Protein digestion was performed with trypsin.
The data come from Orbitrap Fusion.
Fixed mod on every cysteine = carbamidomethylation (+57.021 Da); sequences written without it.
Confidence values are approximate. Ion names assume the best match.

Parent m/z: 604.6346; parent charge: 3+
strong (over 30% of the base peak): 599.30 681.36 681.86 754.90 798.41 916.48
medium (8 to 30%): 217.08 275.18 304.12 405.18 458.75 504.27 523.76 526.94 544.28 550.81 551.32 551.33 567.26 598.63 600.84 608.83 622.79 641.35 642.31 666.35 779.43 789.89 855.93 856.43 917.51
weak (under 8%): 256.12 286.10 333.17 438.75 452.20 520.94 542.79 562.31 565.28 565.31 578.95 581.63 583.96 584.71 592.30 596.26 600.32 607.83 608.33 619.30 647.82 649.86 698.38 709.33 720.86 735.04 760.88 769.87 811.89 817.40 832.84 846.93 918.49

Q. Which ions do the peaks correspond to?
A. 217.08 b2, 286.10 b3-H2O, 304.12 b3, 458.75 y7 2+, 550.81 y9 2+, 551.32 y4, 598.63 prec-H2O 3+, 607.83 y10 2+, 608.33 y10 2+ iso1, 622.79 b11-NH3 2+, 666.35 y5, 681.36 y11 2+, 681.86 y11 2+ iso1, 754.90 y12 2+, 779.43 y6, 789.89 y13-NH3 2+, 798.41 y13 2+, 846.93 y14-H2O 2+, 855.93 y14 2+, 856.43 y14 2+ iso1, 916.48 y7

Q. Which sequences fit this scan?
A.
1) TDSFFNALHLDYLQK: near certain

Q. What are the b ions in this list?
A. b2 and b3.

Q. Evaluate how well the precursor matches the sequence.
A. From the calculated m/z, 604.6369, an error of -3.9 ppm follows.

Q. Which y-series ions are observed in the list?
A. y4, y5, y6, y7, y9, y10, y11, y12, y13 and y14.